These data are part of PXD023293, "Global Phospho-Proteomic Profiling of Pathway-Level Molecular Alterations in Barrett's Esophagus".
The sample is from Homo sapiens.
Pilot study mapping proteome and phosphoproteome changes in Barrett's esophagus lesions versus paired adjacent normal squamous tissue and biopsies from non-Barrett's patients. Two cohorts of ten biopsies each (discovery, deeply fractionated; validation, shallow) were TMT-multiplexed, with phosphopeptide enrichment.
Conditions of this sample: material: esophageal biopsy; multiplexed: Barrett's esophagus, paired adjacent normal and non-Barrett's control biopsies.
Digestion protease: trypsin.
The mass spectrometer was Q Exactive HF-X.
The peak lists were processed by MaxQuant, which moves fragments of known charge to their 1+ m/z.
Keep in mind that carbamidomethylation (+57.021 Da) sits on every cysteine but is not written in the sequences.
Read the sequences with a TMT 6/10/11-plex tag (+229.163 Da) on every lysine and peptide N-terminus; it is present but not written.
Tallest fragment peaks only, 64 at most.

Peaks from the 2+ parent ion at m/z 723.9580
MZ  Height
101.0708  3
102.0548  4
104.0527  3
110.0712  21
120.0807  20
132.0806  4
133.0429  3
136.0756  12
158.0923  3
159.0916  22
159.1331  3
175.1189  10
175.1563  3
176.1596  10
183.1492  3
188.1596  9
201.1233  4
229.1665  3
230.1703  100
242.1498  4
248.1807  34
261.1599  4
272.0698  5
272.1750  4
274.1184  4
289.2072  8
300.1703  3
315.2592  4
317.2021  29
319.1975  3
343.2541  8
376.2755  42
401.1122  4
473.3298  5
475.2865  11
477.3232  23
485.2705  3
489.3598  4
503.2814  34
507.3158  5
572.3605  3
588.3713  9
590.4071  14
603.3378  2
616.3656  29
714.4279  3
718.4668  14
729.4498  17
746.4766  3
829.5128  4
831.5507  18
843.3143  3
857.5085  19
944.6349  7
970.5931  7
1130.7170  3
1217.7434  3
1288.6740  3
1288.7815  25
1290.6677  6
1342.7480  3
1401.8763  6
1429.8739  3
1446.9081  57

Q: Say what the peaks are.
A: y1 +K 376.2755, y2 +T 477.3232, y3 +I 590.4071, y4 +Q 718.4668, y5 +L 831.5507, y6 +I 944.6349, y7 +W 1130.7170, b1 +S 317.2021, b2 +W 503.2814, b3 +I 616.3656, b4 +L 729.4498, b5 +Q 857.5085, b6 +I 970.5931, b2-H2O 485.2705, a1 289.2072, a2 475.2865, a3 588.3713, a5 829.5128, prec 1446.9081, int LQ 242.1498, int WI-CO 272.1750, int WI 300.1703, Imm-Q 101.0708, Imm-W 159.0916, tag ion 230.1703

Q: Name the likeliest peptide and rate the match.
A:
* SWILQITK (confidence 99%)

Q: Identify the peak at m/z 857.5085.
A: mz=857.5085; ion=b5; description=the first 5 residues (SWILQ), charge 1+

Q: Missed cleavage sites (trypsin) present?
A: No site was missed.

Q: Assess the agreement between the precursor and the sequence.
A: From the calculated m/z, 723.9579, an error of +0.2 ppm follows.